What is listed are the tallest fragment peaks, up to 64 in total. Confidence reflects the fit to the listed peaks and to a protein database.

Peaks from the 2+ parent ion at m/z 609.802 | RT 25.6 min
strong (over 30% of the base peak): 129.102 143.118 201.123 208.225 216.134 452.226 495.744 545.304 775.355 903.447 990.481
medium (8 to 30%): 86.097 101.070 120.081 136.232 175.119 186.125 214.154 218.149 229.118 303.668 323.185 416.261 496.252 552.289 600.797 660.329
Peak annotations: immonium L/I (86.097) | y(1) (175.119) | a(2) (201.123) | int SK (216.134) | b(2) (229.118) | y(4) (416.261) | y(8)++ (452.226) | y(9)++ (495.744) | y(5) (545.304) | y(10)++ (552.289) | p-H2O++ (600.797) | y(6) (660.329) | y(7) (775.355) | y(8) (903.447) | y(9) (990.481)
Peptide candidates: {"DLSKDDEGALR": 0.99}
PTMs: none; Bond coverage: 8 of 10; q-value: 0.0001; Precursor neutral mass: 1217.589 Da; Stretches of unproven order: G8-L10

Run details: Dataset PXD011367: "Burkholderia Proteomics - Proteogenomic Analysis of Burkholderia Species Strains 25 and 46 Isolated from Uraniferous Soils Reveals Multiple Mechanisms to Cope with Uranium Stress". Taxon: Burkholderia sp. H5.7(2011). The sample: strain: SRS-46; genome: SAMN08567954; material: cells; treatment: uranyl nitrate; dose: 1000 µM uranium; time: 1 day; medium: 4 M medium with 0.04% yeast extract. Proteins were proteolysed with trypsin. Instrument = Q Exactive.